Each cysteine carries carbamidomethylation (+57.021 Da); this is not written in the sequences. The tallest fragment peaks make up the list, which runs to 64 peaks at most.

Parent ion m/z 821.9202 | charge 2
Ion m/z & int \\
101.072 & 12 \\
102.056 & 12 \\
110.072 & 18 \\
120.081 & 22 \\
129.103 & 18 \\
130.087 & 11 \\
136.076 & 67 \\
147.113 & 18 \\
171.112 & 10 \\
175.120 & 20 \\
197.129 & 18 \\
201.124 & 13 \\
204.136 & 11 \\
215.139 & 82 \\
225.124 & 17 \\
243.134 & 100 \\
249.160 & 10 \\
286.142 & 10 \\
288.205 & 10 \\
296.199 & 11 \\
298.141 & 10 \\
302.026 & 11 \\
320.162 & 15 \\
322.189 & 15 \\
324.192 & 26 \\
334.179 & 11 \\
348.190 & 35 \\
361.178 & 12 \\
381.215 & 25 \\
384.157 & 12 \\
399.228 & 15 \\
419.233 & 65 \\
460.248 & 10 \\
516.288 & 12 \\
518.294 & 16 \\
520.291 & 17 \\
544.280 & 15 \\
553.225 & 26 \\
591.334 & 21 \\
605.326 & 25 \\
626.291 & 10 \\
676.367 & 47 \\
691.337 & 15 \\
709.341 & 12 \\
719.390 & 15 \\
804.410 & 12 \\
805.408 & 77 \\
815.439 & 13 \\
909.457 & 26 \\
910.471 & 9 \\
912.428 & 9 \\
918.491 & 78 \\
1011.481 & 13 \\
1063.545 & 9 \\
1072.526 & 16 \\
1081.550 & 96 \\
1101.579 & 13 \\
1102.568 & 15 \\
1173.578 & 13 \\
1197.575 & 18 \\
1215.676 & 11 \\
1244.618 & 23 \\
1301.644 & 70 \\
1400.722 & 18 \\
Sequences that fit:
  ELVGYYIEASVAGSGK (99%)
Mods: none
Monoisotopic mass: 1641.8250 Da
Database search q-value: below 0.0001
Source protein: Myomesin-1 (MYOM1, P52179)
Neutral mass: 1641.826 Da
Residues the ladder does not order: E1-L2, G13-S14
Explained peaks:
m/z 243.134: b2
m/z 1081.550: y11
m/z 215.139: a2
m/z 918.491: y10
m/z 805.408: y9
m/z 1301.644: y13
m/z 136.076: imm(Y)
m/z 419.233: y5
m/z 676.367: y8
m/z 348.190: y4
m/z 324.192: b3-H2O
m/z 381.215: b4-H2O
m/z 605.326: y7
m/z 1244.618: y12
m/z 147.113: y1
m/z 1400.722: y14
m/z 129.103: y1-H2O
m/z 225.124: b2-H2O
m/z 518.294: y6
m/z 544.280: b5-H2O
m/z 320.162: internal-VGY
m/z 399.228: b4
m/z 102.056: a1
m/z 384.157: internal-GYY
m/z 130.087: y1-NH3
m/z 204.136: y2
m/z 171.112: internal-VA
m/z 1063.545: y11-H2O

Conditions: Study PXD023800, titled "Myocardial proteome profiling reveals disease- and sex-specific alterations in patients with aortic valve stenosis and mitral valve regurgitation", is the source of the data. The biological material was derived from Homo sapiens. Recorded for this sample: run type: pooled QC; method: Q Exactive HF-X, label-free data-dependent acquisition, unfractionated. Protease: trypsin. Fragmented by HCD.